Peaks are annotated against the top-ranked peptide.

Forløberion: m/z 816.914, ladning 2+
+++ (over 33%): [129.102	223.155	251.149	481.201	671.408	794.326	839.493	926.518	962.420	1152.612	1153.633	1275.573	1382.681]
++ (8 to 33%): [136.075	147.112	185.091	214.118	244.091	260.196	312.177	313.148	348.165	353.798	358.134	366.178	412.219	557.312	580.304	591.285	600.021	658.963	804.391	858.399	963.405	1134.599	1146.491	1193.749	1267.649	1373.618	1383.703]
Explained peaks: 147.11 -> y1 +K, 260.20 -> y2 +I, 671.41 -> y6, 839.49 -> y8 +PA, 926.52 -> y9 +S, 1152.61 -> y11 +PE, 1267.65 -> y12 +D, 1382.68 -> y13 +D, 251.15 -> b2 +HL, 366.18 -> b3 +D, 481.20 -> b4 +D, 794.33 -> b7 +PES, 962.42 -> b9 +PA, 1146.49 -> b11 +PS, 1373.62 -> b13 +QV, 129.10 -> y1-H2O, 1134.60 -> y11-H2O, 348.17 -> b3-H2O, 223.16 -> a2, 185.09 -> internal-SP, 313.15 -> internal-PSQ, 412.22 -> internal-PSQV, 580.30 -> internal-PAPSQV
Interpretation: HLDDPESPAPSQVIK (firm, 99%)
Chemical formula: C71H113N19O25
Calculated monoisotopic mass: 1631.8155 Da
Explained intensity: 75%
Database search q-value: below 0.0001
Neutral mass: 1631.813 Da

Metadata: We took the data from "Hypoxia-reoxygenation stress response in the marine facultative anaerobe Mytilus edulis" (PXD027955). The sample was obtained from Mytilus edulis. Sample conditions: material: digestive gland mitochondria; extract: phosphoprotein enrichment; treatment: hypoxia-reoxygenation (10 min anoxia, 15 min reoxygenation). Proteolytic enzyme: trypsin. The instrument was Q Exactive.